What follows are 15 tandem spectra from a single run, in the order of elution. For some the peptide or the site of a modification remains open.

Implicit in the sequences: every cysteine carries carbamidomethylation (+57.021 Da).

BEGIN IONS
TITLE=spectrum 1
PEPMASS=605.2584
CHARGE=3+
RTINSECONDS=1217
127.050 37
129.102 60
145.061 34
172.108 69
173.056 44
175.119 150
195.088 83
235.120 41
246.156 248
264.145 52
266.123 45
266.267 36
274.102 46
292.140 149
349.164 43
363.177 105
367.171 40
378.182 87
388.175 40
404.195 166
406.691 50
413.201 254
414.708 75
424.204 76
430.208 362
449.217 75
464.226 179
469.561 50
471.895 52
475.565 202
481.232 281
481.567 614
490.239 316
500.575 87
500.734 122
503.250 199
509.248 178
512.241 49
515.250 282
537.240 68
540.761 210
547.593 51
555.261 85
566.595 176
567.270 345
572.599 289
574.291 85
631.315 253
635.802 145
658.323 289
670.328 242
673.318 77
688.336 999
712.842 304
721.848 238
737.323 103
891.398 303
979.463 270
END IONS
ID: GDTPGHATPGHGGATSS(+79.97)AR
Confidence: tentative
Runners-up: GDTPGHATPGHGGATS(+79.97)SAR [doubtful]; GDTPGHATPGHGGAT(+79.97)SSAR [doubtful]
The site of the modification is ambiguous.
Assigned peaks, assuming the first: y1 = 175.119, y2 = 246.156, b2 = 173.056, b3 = 274.102, b8 = 737.323, b10 = 891.398, y6-H3PO4 = 574.291, y7-H3PO4 = 631.315, y8-H3PO4 = 688.336, y9-H3PO4++ = 413.201, y11-H3PO4 = 979.463, y11-H3PO4++ = 490.239, y12-H3PO4++ = 540.761, y15-H3PO4++ = 673.318, y16-H3PO4++ = 721.848, a2 = 145.061, p-H3PO4+++ = 572.599, internal GH = 195.088, internal GHA = 266.123, internal PGH = 292.140, internal PGHG = 349.164, internal PGHA = 363.177, internal GHAT = 367.171, internal PGHAT = 464.226

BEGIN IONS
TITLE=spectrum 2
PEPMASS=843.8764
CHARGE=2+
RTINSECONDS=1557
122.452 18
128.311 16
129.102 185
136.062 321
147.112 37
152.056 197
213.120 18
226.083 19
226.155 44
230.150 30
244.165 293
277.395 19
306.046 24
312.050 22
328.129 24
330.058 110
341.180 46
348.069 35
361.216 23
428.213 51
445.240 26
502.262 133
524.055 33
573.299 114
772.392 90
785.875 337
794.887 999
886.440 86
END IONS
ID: KTES(+79.97)FQNAQAGSNPK
Confidence: fairly confident
Runners-up: n/a
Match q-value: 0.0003
Assigned peaks: y1 = 147.112, y2 = 244.165, y4 = 445.240, y5 = 502.262, y6 = 573.299, y8 = 772.392, y9 = 886.440, b2 = 230.150, y1-H2O = 129.102, y2-H2O = 226.155, b2-NH3 = 213.120, b3-H2O = 341.180, b4-H3PO4 = 428.213, p-H3PO4++ = 794.887

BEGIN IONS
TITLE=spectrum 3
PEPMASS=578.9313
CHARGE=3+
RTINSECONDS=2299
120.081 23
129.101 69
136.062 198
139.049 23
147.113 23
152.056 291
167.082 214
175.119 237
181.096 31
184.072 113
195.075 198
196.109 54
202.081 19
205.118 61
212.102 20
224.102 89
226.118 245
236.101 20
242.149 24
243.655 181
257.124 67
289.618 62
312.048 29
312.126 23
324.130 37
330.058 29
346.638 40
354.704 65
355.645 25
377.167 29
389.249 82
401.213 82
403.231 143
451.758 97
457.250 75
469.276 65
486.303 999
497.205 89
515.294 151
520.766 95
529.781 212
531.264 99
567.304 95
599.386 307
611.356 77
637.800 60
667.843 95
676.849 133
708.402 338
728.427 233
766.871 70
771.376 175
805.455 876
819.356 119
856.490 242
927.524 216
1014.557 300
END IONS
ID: NSTGS(+79.97)GHSAQELPTIR
Confidence: tentative
Runners-up: NS(+79.97)TGSGHSAQELPTIR [doubtful]; NST(+79.97)GSGHSAQELPTIR [doubtful]; NSTGSGHS(+79.97)AQELPTIR [doubtful]
The site of the modification is ambiguous.
Assigned peaks, assuming the first: y1 = 175.119, y3 = 389.249, y4 = 486.303, y4++ = 243.655, y5 = 599.386, y6 = 728.427, y7 = 856.490, y8 = 927.524, y9 = 1014.557, b2 = 202.081, y4-NH3 = 469.276, y10-H2O++ = 567.304, y13-H3PO4++ = 667.843, b2-H2O = 184.072, b7-H3PO4++ = 312.126, b8-H3PO4++ = 355.645

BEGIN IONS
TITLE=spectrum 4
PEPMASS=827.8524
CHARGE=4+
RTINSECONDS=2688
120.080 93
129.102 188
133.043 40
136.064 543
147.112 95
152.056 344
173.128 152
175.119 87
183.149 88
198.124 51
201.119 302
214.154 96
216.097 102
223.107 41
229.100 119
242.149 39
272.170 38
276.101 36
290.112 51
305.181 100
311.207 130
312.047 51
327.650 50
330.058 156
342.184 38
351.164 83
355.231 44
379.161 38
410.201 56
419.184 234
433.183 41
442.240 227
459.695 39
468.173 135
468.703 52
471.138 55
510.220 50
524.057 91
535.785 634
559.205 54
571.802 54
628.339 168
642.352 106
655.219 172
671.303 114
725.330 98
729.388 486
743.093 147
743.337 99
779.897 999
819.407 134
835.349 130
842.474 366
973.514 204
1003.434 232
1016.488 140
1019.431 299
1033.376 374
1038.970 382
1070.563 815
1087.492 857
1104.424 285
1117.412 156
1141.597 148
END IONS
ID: S(+79.97)PHS(+79.97)PSPIATPPSQSSSCSDAPMLSTVHSAK
Confidence: leaning
Runners-up: SPHS(+79.97)PS(+79.97)PIATPPSQSSSCSDAPMLSTVHSAK [doubtful]; S(+79.97)PHSPS(+79.97)PIATPPSQSSSCSDAPMLSTVHSAK [doubtful]
The site of the modification is ambiguous.
Assigned peaks, assuming the first: y1 = 147.112, y3 = 305.181, y4 = 442.240, y6 = 642.352, y7 = 729.388, y8 = 842.474, y9 = 973.514, y10 = 1070.563, y10++ = 535.785, y11 = 1141.597, y20++ = 1038.970, y21++ = 1087.492, y21+++ = 725.330, y1-H2O = 129.102, y14-H2O++ = 743.337, b4-H3PO4 = 471.138, b6-H3PO4 = 655.219, b8-H3PO4++ = 433.183, b9-H3PO4++ = 468.703, b10-H2O = 1117.412, b10-H2O++ = 559.205, internal SQ = 216.097, internal PM = 229.100, internal PML = 342.184, internal PPSQ = 410.201, Imm-C(cam) = 133.043

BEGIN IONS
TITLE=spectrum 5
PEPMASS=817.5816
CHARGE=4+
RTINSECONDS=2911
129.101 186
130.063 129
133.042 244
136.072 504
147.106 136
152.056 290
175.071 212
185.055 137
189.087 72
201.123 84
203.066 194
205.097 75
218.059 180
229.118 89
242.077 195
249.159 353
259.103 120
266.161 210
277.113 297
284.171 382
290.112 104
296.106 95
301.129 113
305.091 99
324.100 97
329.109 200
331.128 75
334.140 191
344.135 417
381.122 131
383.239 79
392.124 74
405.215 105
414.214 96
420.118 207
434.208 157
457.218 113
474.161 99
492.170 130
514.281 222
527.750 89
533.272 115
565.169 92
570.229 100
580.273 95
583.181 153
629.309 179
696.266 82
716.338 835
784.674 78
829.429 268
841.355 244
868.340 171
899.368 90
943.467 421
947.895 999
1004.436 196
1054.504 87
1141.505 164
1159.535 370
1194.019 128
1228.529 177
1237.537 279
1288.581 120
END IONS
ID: DSGCYISSGNS(+79.97)DNGKEDLESENLSDMVHK
Confidence: tentative
Runners-up: DSGCYISS(+79.97)GNSDNGKEDLESENLSDMVHK [tentative]
The site of the modification is ambiguous.
Assigned peaks, assuming the first: y2 = 284.171, y3 = 383.239, y4 = 514.281, y5 = 629.309, y6 = 716.338, y7 = 829.429, y8 = 943.467, y10 = 1159.535, y10++ = 580.273, y11 = 1288.581, b2 = 203.066, b4 = 420.118, b5 = 583.181, b6 = 696.266, y1-H2O = 129.101, y2-H2O = 266.161, y9-H2O = 1054.504, y9-H2O++ = 527.750, y22-H3PO4++ = 1194.019, y23-H3PO4++ = 1237.537, b2-H2O = 185.055, b3-H2O = 242.077, b5-H2O = 565.169, a2 = 175.071, a4 = 392.124, internal SGN = 259.103, internal SGC = 305.091, internal GCY = 381.122, Imm-C(cam) = 133.042

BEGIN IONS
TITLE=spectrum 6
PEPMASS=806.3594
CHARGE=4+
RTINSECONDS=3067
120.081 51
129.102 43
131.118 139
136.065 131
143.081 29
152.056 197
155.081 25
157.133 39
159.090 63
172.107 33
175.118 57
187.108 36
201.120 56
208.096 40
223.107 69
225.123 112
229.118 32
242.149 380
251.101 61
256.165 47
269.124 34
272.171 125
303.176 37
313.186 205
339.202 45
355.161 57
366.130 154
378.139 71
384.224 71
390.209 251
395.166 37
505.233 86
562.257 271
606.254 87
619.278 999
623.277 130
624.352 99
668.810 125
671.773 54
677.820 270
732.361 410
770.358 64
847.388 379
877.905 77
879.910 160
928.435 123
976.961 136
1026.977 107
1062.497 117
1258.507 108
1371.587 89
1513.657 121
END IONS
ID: LQAALDDEEAGGRPAM(+15.99)EPGNGS(+79.97)LDLGGDSAGR
Confidence: fairly confident
Runners-up: n/a
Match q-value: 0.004
Assigned peaks: y1 = 175.118, y3 = 303.176, y4 = 390.209, y5 = 505.233, y6 = 562.257, y7 = 619.278, y8 = 732.361, y9 = 847.388, b2 = 242.149, b3 = 313.186, b4 = 384.224, y15-H3PO4++ = 677.820, b2-NH3 = 225.123, internal AA = 143.081, internal PG = 155.081, internal LD = 229.118, internal AAL = 256.165, internal PGN = 269.124

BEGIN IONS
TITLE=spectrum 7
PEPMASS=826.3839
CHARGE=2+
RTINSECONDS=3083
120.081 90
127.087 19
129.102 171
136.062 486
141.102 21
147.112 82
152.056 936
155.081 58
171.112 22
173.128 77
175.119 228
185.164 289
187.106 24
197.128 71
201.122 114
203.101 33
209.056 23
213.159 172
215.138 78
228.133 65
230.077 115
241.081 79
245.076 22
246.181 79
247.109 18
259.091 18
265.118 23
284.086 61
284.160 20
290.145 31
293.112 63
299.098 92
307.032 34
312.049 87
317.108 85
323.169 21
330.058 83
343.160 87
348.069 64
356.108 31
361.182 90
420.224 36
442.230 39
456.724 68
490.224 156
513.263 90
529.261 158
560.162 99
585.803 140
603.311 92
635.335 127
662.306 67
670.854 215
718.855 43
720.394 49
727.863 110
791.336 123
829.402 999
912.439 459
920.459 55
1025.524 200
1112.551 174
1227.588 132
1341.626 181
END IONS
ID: VLNDSLT(+79.97)PEIEADR
Confidence: confident
Runners-up: n/a
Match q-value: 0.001
Assigned peaks: y1 = 175.119, y2 = 290.145, y3 = 361.182, y4 = 490.224, y5 = 603.311, y7 = 829.402, b2 = 213.159, b4 = 442.230, b5 = 529.261, y8-H3PO4 = 912.439, y8-H3PO4++ = 456.724, y9-H3PO4 = 1025.524, y9-H3PO4++ = 513.263, y10-H3PO4 = 1112.551, y11-H3PO4 = 1227.588, y12-H3PO4 = 1341.626, y13-H3PO4++ = 727.863, a2 = 185.164, internal SL-CO = 173.128, internal SL = 201.122, internal LN = 228.133, internal ND = 230.077, internal NDS-H2O = 299.098, internal NDS = 317.108, internal LND = 343.160

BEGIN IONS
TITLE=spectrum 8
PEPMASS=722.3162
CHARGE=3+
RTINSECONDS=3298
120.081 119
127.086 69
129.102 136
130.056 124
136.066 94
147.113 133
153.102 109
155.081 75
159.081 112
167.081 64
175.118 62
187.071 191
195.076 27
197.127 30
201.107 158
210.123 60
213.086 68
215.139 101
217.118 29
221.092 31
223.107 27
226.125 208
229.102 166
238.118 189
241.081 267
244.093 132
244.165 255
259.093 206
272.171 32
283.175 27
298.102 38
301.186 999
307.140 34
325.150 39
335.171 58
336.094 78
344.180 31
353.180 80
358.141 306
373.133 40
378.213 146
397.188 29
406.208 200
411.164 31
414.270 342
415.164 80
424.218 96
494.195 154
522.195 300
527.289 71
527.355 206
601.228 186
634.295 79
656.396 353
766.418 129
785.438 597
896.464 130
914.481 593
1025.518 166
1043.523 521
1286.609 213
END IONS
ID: VSS(+79.97)PAPMEGGEEEEELLGPK
Confidence: fairly confident
Runners-up: VS(+79.97)SPAPMEGGEEEEELLGPK [doubtful]
The site of the modification is ambiguous.
Assigned peaks, assuming the first: y1 = 147.113, y2 = 244.165, y3 = 301.186, y4 = 414.270, y5 = 527.355, y6 = 656.396, y7 = 785.438, y8 = 914.481, y9 = 1043.523, y12 = 1286.609, b5 = 522.195, y1-H2O = 129.102, y3-H2O = 283.175, y8-H2O = 896.464, y9-H2O = 1025.518, b3-H2O = 336.094, b4-H3PO4 = 353.180, b5-H3PO4 = 424.218, internal GP-CO = 127.086, internal GP = 155.081, internal EG = 187.071, internal PM-CO = 201.107, internal PM = 229.102, internal EE-H2O = 241.081, internal EGG = 244.093, internal EE = 259.093, internal PME = 358.141, internal EGGE = 373.133, internal PAPM = 397.188, internal PMEG = 415.164, internal PMEGGE = 601.228

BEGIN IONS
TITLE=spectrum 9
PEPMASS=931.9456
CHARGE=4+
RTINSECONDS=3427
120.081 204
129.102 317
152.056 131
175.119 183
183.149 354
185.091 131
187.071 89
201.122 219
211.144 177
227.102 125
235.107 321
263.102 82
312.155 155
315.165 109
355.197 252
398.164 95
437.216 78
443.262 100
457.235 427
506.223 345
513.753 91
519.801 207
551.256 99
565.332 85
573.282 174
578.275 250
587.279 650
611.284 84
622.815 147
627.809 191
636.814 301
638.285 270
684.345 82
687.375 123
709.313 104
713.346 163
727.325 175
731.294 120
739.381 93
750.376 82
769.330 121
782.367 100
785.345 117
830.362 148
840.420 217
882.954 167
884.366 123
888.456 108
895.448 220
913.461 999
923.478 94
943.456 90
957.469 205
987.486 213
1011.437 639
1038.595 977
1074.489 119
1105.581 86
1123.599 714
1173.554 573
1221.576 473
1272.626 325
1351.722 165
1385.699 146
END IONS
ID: VGGTKPAGGDFGEVLNSAANASATTTEPLPEKTQES(+79.97)L
Confidence: leaning
Runners-up: VGGTKPAGGDFGEVLNSAANASATTTEPLPEKT(+79.97)QESL [doubtful]
The site of the modification is ambiguous.
Assigned peaks, assuming the first: y6 = 785.345, y8 = 1011.437, y8++ = 506.223, y10 = 1221.576, y10++ = 611.284, b4 = 315.165, b5 = 443.262, b10 = 840.420, b11 = 987.486, b13 = 1173.554, b13++ = 587.279, b14 = 1272.626, b14++ = 636.814, b15 = 1385.699, b16++ = 750.376, b21++ = 957.469, y2-H3PO4 = 201.122, y8-H3PO4 = 913.461, y8-H3PO4++ = 457.235, y10-H3PO4 = 1123.599, b12-H2O++ = 513.753, b13-H2O++ = 578.275, b14-H2O++ = 627.809, b15-H2O++ = 684.345, a2 = 129.102, internal PL-CO = 183.149, internal GE = 187.071, internal PL = 211.144, internal EP = 227.102, internal DF-CO = 235.107, internal DF = 263.102, internal PEK = 355.197, internal PAGGD = 398.164, internal PLPEK = 565.332, internal PEKTQE = 713.346, Imm-F = 120.081

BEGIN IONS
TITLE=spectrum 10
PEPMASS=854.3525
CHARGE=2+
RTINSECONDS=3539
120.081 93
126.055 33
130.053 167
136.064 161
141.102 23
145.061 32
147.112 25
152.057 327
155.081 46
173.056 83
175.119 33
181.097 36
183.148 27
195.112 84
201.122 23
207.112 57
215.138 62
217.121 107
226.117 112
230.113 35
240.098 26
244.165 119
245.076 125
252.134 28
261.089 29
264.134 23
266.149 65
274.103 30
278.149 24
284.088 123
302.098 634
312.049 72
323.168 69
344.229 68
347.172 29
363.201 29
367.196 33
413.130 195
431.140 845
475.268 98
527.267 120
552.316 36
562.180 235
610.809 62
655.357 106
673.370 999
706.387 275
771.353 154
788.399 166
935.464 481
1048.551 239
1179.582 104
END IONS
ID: (+42.01)-SGDEMIFDPTMS(+79.97)KK
Confidence: fairly confident
Runners-up: n/a
Assigned peaks: y1 = 147.112, y6 = 771.353, b3 = 302.098, b4 = 431.140, b5 = 562.180, y3-H3PO4 = 344.229, y4-H3PO4 = 475.268, y6-H3PO4 = 673.370, y7-H3PO4 = 788.399, y8-H3PO4 = 935.464, y9-H3PO4 = 1048.551, y10-H3PO4 = 1179.582, b3-H2O = 284.088, b4-H2O = 413.130, a3 = 274.103, internal GD-CO = 145.061, internal GD = 173.056, internal DE = 245.076, internal EM = 261.089, Imm-F = 120.081

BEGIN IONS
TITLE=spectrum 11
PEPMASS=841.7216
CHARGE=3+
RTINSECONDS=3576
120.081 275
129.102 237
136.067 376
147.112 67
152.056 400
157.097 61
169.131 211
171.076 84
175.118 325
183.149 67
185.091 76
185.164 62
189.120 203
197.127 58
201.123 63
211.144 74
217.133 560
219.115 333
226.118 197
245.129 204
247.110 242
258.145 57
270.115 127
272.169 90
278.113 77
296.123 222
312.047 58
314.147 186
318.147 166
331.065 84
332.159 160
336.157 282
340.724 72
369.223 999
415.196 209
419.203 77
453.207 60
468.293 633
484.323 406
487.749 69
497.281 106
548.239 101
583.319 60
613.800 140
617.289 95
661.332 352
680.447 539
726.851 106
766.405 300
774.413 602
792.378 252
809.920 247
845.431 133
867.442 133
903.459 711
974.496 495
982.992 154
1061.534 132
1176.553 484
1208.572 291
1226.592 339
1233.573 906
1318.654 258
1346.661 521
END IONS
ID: ESPFSTSASPLLS(+79.97)GSQHFDVPPR
Confidence: tentative
Runners-up: ESPFSTSAS(+79.97)PLLSGSQHFDVPPR [doubtful]; ESPFSTSASPLLSGS(+79.97)QHFDVPPR [doubtful]
The site of the modification is ambiguous.
Assigned peaks, assuming the first: y1 = 175.118, y2 = 272.169, y3 = 369.223, y4 = 468.293, y5 = 583.319, y7 = 867.442, b5 = 548.239, y11-H3PO4 = 1208.572, y12-H3PO4++ = 661.332, y14-H3PO4++ = 766.405, y15-H3PO4++ = 809.920, y16-H3PO4++ = 845.431, y19-H3PO4++ = 982.992, b3-H2O = 296.123, internal SPF-H2O = 314.147, internal FST-H2O = 318.147, internal SPF = 332.159, internal FST = 336.157, Imm-F = 120.081

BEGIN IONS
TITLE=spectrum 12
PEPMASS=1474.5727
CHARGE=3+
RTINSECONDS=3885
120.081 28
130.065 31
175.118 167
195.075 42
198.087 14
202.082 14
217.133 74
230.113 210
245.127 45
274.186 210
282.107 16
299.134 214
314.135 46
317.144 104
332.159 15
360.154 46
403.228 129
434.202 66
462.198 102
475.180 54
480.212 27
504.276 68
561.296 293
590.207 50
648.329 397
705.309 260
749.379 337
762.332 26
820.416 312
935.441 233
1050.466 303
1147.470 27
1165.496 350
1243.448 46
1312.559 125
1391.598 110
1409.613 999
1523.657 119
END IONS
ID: TQSYPTDWS(+79.97)DDESNNPFSSTDANGDSNPFDDDATSGTEVR
Confidence: doubtful
Runners-up: TQSYPTDWSDDES(+79.97)NNPFSSTDANGDSNPFDDDATSGTEVR [doubtful]; TQSYPTDWSDDESNNPFS(+79.97)STDANGDSNPFDDDATSGTEVR [doubtful]; TQSYPTDWSDDESNNPFSS(+79.97)TDANGDSNPFDDDATSGTEVR [doubtful]
The site of the modification is ambiguous.
Assigned peaks, assuming the first: y1 = 175.118, y2 = 274.186, y3 = 403.228, y4 = 504.276, y5 = 561.296, y6 = 648.329, y7 = 749.379, y8 = 820.416, y9 = 935.441, y10 = 1050.466, y11 = 1165.496, y12 = 1312.559, y13 = 1409.613, y13++ = 705.309, y14 = 1523.657, y14++ = 762.332, b2 = 230.113, b3 = 317.144, b4 = 480.212, y13-H2O = 1391.598, b3-H2O = 299.134, b4-H2O = 462.198, internal SN = 202.082, internal PF-CO = 217.133, internal PF = 245.127, internal PTD = 314.135, internal PFS = 332.159, internal PFD = 360.154, internal PFDD = 475.180, internal PFDDD = 590.207, Imm-F = 120.081

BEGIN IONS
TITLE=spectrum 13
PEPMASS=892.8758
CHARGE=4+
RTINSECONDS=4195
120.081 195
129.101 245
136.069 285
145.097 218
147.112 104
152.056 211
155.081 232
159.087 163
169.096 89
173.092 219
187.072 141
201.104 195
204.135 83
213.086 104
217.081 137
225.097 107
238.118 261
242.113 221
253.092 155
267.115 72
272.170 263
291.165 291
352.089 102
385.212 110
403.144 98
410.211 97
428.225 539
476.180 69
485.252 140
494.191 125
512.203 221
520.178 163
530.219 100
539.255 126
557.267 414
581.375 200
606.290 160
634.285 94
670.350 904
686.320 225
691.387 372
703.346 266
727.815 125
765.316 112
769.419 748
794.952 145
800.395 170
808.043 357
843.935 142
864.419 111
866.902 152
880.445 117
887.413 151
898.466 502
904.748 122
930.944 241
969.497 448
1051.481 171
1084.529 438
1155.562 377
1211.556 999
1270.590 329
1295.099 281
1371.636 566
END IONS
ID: ATSSSNPS(+79.97)S(+79.97)PAPDWYKDFVTDADAEVLEHSGK
Confidence: doubtful
Runners-up: ATSSS(+79.97)NPSS(+79.97)PAPDWYKDFVTDADAEVLEHSGK [doubtful]; ATS(+79.97)SSNPSS(+79.97)PAPDWYKDFVTDADAEVLEHSGK [doubtful]; ATSS(+79.97)SNPSS(+79.97)PAPDWYKDFVTDADAEVLEHSGK [doubtful]
The site of the modification is ambiguous.
Assigned peaks, assuming the first: y1 = 147.112, y2 = 204.135, y3 = 291.165, y4 = 428.225, y5 = 557.267, y6 = 670.350, y7 = 769.419, y7++ = 385.212, y8 = 898.466, y9 = 969.497, y9++ = 485.252, y10 = 1084.529, y11 = 1155.562, y12 = 1270.590, y13 = 1371.636, y13++ = 686.320, y16++ = 866.902, y17++ = 930.944, y21++ = 1211.556, y21+++ = 808.043, b2 = 173.092, y1-H2O = 129.101, y4-H2O = 410.211, y5-H2O = 539.255, y8-H2O = 880.445, b2-H2O = 155.081, b3-H2O = 242.113, b6-H2O = 530.219, a2 = 145.097, internal PA = 169.096, internal DA = 187.072, internal PD = 213.086, internal TD = 217.081, internal HS = 225.097, internal TDAD = 403.144, Imm-F = 120.081

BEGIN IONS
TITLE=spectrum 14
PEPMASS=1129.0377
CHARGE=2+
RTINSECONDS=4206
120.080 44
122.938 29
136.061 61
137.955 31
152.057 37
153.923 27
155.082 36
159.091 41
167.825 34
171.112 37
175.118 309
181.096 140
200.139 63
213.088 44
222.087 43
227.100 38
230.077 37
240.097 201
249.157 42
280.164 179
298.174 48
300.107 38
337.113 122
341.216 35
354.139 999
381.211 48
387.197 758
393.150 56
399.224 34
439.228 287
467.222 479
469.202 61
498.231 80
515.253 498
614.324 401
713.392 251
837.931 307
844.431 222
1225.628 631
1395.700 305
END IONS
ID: (-17.03)-QQNLPTVTS(+79.97)PGNLMVVQPDR
Confidence: fairly confident
Runners-up: (-17.03)-QQNLPTVT(+79.97)SPGNLMVVQPDR [doubtful]
The site of the modification is ambiguous.
Assigned peaks, assuming the first: y1 = 175.118, y3 = 387.197, y4 = 515.253, y5 = 614.324, y6 = 713.392, y7 = 844.431, y11 = 1225.628, b2 = 240.097, b3 = 354.139, b4 = 467.222, y4-NH3 = 498.231, y13-H3PO4 = 1395.700, b2-H2O = 222.087, b3-NH3 = 337.113, a4 = 439.228, internal PG = 155.082, internal PD = 213.088, internal PTV-H2O = 280.164, internal PTV = 298.174, internal PTVT = 399.224

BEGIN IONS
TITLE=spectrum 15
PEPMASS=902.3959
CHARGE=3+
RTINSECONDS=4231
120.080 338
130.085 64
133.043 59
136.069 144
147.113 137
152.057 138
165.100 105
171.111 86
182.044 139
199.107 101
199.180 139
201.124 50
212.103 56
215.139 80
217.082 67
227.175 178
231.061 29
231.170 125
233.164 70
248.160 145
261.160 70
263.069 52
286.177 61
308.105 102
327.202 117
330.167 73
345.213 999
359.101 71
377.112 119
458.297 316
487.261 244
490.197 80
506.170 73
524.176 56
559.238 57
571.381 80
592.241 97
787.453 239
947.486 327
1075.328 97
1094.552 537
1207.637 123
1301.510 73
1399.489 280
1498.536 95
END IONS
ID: IIVTDS(+79.97)DDDDDDVIFCSEILPTK
Confidence: tentative
Runners-up: IIVT(+79.97)DSDDDDDDVIFCSEILPTK [tentative]
The site of the modification is ambiguous.
Assigned peaks, assuming the first: y1 = 147.113, y2 = 248.160, y3 = 345.213, y4 = 458.297, y5 = 571.381, y7 = 787.453, y8 = 947.486, y9 = 1094.552, y10 = 1207.637, b2 = 227.175, b12 = 1399.489, b13 = 1498.536, y1-NH3 = 130.085, y3-H2O = 327.202, b12-H3PO4 = 1301.510, a2 = 199.180, internal PT-CO = 171.111, internal PT = 199.107, internal VT = 201.124, internal TD = 217.082, internal DD = 231.061, internal IF-CO = 233.164, internal IF = 261.160, internal FC = 308.105, internal SEI = 330.167, internal CSE-H2O = 359.101, internal CSE = 377.112, internal CSEI = 490.197, Imm-F = 120.080, Imm-C(cam) = 133.043

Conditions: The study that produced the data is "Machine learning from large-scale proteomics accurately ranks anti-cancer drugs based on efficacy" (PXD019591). Origin (species): Homo sapiens. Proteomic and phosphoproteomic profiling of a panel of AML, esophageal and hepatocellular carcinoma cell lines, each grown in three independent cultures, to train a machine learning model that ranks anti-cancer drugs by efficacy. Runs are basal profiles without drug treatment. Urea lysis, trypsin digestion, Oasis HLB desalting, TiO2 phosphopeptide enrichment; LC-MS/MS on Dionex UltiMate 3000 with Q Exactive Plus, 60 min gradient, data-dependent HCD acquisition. Sample details: material: cancer cell line. The peptides come from proteins digested with trypsin. Acquired on Q Exactive Plus.